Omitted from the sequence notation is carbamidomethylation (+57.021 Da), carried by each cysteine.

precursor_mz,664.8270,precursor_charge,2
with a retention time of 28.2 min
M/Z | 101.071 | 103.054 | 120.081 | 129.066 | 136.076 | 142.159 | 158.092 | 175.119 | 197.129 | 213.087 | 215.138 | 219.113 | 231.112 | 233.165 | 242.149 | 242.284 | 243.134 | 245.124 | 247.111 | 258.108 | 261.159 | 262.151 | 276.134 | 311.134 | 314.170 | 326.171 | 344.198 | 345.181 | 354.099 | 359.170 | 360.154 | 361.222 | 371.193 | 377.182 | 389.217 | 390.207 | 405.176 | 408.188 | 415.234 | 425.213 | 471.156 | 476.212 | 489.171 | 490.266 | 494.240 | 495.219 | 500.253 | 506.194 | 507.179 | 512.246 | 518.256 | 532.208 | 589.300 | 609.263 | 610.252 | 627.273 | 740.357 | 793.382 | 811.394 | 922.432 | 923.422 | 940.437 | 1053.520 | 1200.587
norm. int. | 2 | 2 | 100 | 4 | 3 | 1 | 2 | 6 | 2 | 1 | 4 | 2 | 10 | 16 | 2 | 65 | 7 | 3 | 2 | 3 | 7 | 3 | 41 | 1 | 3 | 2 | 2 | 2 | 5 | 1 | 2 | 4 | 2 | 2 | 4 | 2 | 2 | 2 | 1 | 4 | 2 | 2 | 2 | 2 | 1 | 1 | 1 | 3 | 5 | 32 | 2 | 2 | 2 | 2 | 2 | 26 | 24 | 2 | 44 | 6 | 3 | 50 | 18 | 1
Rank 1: GAFLEALDSYSR 0.99
PTMs: none; Chemical formula: C59H89N15O20; Calculated monoisotopic mass: 1327.6408 Da; Intensity explained: 77%; Order not fixed by the main ion series: G1-A2
Peak assignments: {"y(1)": 175.119, "y(2)": 262.151, "y(3)": 425.213, "y(4)": 512.246, "y(5)": 627.273, "y(6)": 740.357, "y(7)": 811.394, "y(8)": 940.437, "y(9)": 1053.520, "y(10)": 1200.587, "b(2)": 129.066, "b(3)": 276.134, "b(4)": 389.217, "b(5)": 518.256, "b(6)": 589.300, "y(1)-17": 158.092, "y(2)-17": 245.124, "y(3)-17": 408.188, "y(4)-18": 494.240, "y(4)-17": 495.219, "y(5)-18": 609.263, "y(5)-17": 610.252, "y(7)-18": 793.382, "y(8)-18": 922.432, "b(5)-18": 500.253, "a(2)": 101.071, "a(4)": 361.222, "a(5)": 490.266, "LE-28 internal": 215.138, "AF internal": 219.113, "FL-28 internal": 233.165, "LE internal": 243.134, "FL internal": 261.159, "LEA internal": 314.170, "imm(F)": 120.081, "imm(Y)": 136.076}

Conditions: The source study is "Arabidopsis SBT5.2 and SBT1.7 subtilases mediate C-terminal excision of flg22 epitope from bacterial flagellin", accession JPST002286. Sample conditions: organism: Arabidopsis thaliana; strain: Columbia; material: native 2D gel piece of submerged culture medium; genotype: wild type; medium: B5 liquid medium with 1% sucrose; extract: in-gel Lys-C/trypsin digest; in-gel activity: highest active spot. Proteins were cut into peptides with trypsin. Fragmentation was carried out by HCD, with Q Exactive as the instrument.